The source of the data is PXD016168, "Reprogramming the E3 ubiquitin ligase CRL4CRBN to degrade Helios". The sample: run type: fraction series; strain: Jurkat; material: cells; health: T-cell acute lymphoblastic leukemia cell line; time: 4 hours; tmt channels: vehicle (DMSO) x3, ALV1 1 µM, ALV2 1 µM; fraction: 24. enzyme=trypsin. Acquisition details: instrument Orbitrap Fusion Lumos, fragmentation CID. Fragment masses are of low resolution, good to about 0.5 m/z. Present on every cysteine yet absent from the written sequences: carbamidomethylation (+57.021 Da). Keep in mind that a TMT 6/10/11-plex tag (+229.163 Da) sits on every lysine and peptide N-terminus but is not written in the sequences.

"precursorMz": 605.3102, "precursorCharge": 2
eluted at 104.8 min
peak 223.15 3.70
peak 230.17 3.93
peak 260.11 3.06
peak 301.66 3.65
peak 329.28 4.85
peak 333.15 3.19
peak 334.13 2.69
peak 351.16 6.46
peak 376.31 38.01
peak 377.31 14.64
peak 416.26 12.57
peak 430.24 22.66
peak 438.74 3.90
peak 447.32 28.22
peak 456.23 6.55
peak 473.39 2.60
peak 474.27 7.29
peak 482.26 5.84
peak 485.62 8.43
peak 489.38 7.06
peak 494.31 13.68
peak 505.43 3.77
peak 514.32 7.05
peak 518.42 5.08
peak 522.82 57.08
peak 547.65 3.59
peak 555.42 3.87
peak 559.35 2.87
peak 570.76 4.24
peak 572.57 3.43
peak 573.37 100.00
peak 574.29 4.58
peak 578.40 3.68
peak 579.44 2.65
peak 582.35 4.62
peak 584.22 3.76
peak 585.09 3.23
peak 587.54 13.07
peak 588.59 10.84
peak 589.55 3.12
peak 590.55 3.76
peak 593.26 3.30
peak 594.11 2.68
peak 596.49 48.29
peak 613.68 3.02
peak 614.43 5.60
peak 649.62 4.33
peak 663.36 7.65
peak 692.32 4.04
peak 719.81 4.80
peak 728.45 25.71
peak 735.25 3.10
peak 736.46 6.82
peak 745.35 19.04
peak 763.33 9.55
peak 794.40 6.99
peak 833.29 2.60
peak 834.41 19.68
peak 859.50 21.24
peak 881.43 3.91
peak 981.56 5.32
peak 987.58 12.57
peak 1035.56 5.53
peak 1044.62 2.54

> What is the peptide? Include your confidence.
VSPTNMQGF
P(correct): 99%
Competing matches: -

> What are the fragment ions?
223.15 y2+ | 351.16 y3+ | 482.26 y4+ | 794.40 y7+ | 881.43 y8+ | 329.28 b1+ | 416.26 b2+ | 614.43 b4+ | 728.45 b5+ | 859.50 b6+ | 987.58 b7+ | 1044.62 b8+ | 596.49 precursor-H2O++

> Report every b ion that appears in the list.
b1, b2, b4, b5, b6, b7 and b8.

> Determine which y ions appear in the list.
y2, y3, y4, y7 and y8.

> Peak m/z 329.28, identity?
The ion at m/z 329.28 is b1+, corresponding to the first residue (V), charge 1+.